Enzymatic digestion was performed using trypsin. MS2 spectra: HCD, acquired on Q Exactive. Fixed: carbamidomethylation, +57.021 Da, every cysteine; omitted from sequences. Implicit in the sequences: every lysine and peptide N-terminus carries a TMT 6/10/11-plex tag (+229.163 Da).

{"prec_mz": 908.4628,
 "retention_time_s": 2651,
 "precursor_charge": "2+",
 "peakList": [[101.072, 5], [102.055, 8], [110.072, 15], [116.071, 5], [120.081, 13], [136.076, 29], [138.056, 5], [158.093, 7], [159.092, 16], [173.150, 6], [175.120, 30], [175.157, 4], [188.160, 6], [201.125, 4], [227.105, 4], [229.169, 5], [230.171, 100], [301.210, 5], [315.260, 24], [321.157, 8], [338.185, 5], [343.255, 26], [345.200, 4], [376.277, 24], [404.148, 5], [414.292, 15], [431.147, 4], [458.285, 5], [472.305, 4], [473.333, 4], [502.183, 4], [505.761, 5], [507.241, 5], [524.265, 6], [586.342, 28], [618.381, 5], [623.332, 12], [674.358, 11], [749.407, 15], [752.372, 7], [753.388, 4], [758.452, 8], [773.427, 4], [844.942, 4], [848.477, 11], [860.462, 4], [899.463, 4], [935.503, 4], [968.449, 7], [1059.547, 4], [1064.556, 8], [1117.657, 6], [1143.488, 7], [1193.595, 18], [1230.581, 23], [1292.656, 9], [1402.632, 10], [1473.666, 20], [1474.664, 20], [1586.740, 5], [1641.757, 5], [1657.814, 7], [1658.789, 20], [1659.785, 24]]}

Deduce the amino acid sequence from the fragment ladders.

The precursor ion at m/z 908.4628 carries charge 2+, so its neutral mass is 1814.911 Da.

The y ions, taken from the C-terminus, build up from water plus a proton (19.018):
y1 175.120: +156.102 = R
y2 338.185: +163.065 = Y
y3 524.265: +186.080 = W
y4 623.332: +99.067 = V
y5 752.372: +129.040 = E
y7 968.449: +216.077 = a gap (could be D + T, or E + S, in either order)
y9 1230.581: +262.132 = a gap (could be V + Y, in either order)
y11 1402.632: +172.051 = a gap (could be D + G, in either order)
y12 1473.666: +71.034 = A
Last y ion to MH+: 342.25 = L/I with the terminal +229.16

b series from the N-terminal end, starting value H+ (1.007):
b1 343.255: +342.248 = L/I with the terminal +229.16
b2 414.292: +71.037 = A
b4 586.342: +172.050 = a gap (could be D + G, in either order)
b5 749.407: +163.065 = Y
b6 848.477: +99.070 = V
b7 935.503: +87.026 = S
b8 1064.556: +129.053 = E
b9 1193.595: +129.039 = E
b10 1292.656: +99.061 = V
From the final b ion to the full peptide (MH+, water subtracted): 505.25 = a gap (residues unknown)

What the steps support is LA<gap 172.050>YVSEEVWYR; they leave the rest open. I and L are not distinguished.

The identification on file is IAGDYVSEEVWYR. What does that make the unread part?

Gap 172.050 -> GD (172.048)
Peptide mass: 1814.904 Da (calculated).

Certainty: secure
Interpreted peaks:
  175.120 y1
  338.185 y2
  524.265 y3
  623.332 y4
  752.372 y5
  968.449 y7
  1230.581 y9
  1402.632 y11
  1473.666 y12
  343.255 b1
  414.292 b2
  586.342 b4
  749.407 b5
  848.477 b6
  935.503 b7
  1064.556 b8
  1193.595 b9
  1292.656 b10
  158.093 y1-NH3
  321.157 y2-NH3
  507.241 y3-NH3
  315.260 a1
  899.463 precursor-H2O^2
  102.055 imm E
  136.076 imm Y
  159.092 imm W
  230.171 tag ion
  1474.664 y12 M+1